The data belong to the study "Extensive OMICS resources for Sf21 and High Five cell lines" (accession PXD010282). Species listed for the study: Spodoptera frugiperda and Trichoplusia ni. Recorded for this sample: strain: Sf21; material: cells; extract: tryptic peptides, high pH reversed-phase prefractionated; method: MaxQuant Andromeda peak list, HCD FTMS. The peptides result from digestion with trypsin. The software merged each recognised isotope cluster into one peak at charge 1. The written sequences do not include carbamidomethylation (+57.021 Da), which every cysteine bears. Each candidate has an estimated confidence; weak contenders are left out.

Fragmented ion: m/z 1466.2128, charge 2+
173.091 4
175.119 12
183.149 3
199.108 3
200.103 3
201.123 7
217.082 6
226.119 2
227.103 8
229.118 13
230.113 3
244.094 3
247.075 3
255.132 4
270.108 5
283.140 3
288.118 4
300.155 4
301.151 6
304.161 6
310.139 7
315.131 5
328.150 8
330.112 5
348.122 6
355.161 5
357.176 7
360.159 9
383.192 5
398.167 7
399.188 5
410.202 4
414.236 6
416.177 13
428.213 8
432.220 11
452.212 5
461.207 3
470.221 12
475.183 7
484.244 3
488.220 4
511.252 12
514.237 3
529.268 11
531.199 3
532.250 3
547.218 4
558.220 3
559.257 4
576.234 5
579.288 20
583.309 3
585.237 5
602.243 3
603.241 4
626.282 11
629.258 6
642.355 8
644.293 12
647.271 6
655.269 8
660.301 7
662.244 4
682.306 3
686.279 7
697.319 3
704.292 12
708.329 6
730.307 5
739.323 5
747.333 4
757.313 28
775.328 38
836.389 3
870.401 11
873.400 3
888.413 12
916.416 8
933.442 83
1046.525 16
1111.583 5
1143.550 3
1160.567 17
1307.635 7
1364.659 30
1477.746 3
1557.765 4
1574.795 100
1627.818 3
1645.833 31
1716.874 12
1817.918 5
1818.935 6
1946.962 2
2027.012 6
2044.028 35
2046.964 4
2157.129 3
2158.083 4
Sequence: DLMDTAGALPETAAPIGFNLPQEFQER - 99%
Mods: none
Elemental formula: C129H199N33O43S
Theoretical neutral mass: 2930.4120 Da
Mass error: -0.3 ppm
Cleavages seen: 25 of 26
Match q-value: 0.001
Observed mass: 2930.411 Da
Fragment ions: internal TA = 173.091, y1 = 175.119, internal PE-CO = 199.108, internal AGA = 200.103, a2 = 201.123, internal DT = 217.082, internal PQ = 226.119, internal PE = 227.103, b2 = 229.118, internal TAG = 230.113, internal MD = 247.075, internal DTA-H2O = 270.108, internal DTA = 288.118, internal TAGA = 301.151, y2 = 304.161, internal PET-H2O = 310.139, internal PET = 328.150, internal MDT-H2O = 330.112, internal MDT = 348.122, internal PQE = 355.161, b3 = 360.159, internal PETA = 399.188, y3 = 432.220, internal LMDT = 461.207, b4 = 475.183, b5-H2O = 558.220, b5 = 576.234, y4 = 579.288, b6-H2O = 629.258, b6 = 647.271, b7-H2O = 686.279, b7 = 704.292, y5 = 708.329, a8 = 747.333, b8-H2O = 757.313, b8 = 775.328, y6 = 836.389, b9-H2O = 870.401, b9 = 888.413, y7-NH3 = 916.416, y7 = 933.442, y8 = 1046.525, y9-NH3 = 1143.550, y9 = 1160.567, y10 = 1307.635, y11 = 1364.659, y12 = 1477.746, y13-NH3 = 1557.765, y13 = 1574.795, y14-H2O = 1627.818, y14 = 1645.833, y15 = 1716.874, y16 = 1817.918, y16 M+1 = 1818.935, y17 = 1946.962, y18 = 2044.028